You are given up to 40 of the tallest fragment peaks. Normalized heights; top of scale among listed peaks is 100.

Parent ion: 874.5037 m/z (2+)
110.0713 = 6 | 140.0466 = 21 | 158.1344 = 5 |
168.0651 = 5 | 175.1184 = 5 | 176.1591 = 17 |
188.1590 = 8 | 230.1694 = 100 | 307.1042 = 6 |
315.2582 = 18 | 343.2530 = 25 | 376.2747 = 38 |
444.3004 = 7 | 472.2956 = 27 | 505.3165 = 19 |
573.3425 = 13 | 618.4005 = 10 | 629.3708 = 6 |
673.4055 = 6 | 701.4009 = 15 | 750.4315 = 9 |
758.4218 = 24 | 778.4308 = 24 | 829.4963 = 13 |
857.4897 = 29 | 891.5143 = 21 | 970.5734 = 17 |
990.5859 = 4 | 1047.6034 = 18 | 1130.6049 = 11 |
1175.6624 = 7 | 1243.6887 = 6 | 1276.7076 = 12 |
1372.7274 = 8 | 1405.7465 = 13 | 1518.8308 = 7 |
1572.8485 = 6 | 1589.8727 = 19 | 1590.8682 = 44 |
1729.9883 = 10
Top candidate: [TMT6plex]-LETQGVIC[Carbamidomethyl]IEK[TMT6plex]
Confidence: secure, 99%
Calculated mass: 1746.9956 Da | Error: -1.5 ppm | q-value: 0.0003 | Precursor neutral mass: 1746.993 Da
Peaks accounted for:
cleaved tag	230.17
a1	315.26
b1	343.25
y1	376.27
a2	444.30
b2	472.30
y2	505.32
b3	573.34
y3	618.40
a4	673.41
b4	701.40
b5	758.42
y4	778.43
a6	829.50
b6	857.49
y5	891.51
b7	970.57
y6	990.59
y7	1047.60
b8	1130.60
y8	1175.66
b9	1243.69
y9	1276.71
b10	1372.73
y10	1405.75

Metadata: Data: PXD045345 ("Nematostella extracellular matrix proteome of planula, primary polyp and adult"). Origin (species): Nematostella vectensis. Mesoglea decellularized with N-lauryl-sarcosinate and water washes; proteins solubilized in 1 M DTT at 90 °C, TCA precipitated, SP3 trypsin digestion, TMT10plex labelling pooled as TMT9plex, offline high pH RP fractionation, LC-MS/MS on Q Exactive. Sample details: material: decellularized mesoglea (extracellular matrix). Proteolysis was carried out with trypsin. What were the spectra measured on? Q Exactive.